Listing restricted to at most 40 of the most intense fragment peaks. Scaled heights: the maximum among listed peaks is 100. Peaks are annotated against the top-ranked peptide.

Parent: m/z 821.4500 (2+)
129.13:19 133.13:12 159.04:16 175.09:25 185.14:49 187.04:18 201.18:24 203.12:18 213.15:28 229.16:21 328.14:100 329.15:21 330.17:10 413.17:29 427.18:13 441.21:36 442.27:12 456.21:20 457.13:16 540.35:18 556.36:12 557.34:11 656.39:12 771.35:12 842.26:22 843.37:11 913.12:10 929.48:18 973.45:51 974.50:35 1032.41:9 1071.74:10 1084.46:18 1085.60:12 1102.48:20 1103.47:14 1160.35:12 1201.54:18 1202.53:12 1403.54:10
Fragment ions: y2 at 203.12, y9 at 973.45, y10 at 1102.48, y11 at 1201.54, b2 at 213.15, b3 at 328.14, b4 at 441.21, b5 at 540.35, y10-H2O at 1084.46, a2 at 185.14, a4 at 413.17, b4 isotope at 442.27, y9 isotope at 974.50, y10-H2O isotope at 1085.60, y10 isotope at 1103.47, y11 isotope at 1202.53
Leading candidate: LVDIVEPTEKTVDAL
Conf.: 90%
Chemical formula: C73H124N16O26; Matched intensity: 56%; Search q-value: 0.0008; Precursor neutral mass: 1640.885 Da

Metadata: Digested with trypsin. Which instrument and fragmentation? Orbitrap Fusion and HCD. Fragments were measured at unit resolution, so match them within 0.5 m/z.